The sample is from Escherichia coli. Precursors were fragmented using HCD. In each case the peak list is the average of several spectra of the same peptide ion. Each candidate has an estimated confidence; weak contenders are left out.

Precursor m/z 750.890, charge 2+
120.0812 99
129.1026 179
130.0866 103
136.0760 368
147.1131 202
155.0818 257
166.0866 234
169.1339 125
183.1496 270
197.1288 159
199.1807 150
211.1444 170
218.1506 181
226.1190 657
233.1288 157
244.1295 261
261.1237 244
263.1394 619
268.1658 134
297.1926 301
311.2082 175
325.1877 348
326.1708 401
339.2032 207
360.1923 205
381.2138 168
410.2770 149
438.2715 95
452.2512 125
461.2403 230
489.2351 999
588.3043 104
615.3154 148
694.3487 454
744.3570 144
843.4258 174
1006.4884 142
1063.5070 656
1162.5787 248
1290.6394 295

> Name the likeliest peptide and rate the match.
{"LPGAVGYVEYAYAK": "99%"}

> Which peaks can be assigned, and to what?
129.1026 → y1-H2O
130.0866 → y1-NH3
136.0760 → imm Y
147.1131 → y1
155.0818 → internal PG
183.1496 → a2
211.1444 → b2
218.1506 → y2
226.1190 → internal PGA
263.1394 → internal YV
268.1658 → b3
311.2082 → a4
325.1877 → internal PGAV
339.2032 → b4
381.2138 → y3
410.2770 → a5
438.2715 → b5
452.2512 → y4
615.3154 → y5
694.3487 → y13^2
744.3570 → y6
843.4258 → y7
1006.4884 → y8
1063.5070 → y9
1162.5787 → y10
1290.6394 → y12

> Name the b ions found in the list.
b2, b3, b4 and b5.

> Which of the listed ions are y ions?
y1, y2, y3, y4, y5, y6, y7, y8, y9, y10, y12 and y13.

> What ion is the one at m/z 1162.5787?
The ion y10 accounts for m/z 1162.5787: the last 10 residues (VGYVEYAYAK), charge 1+.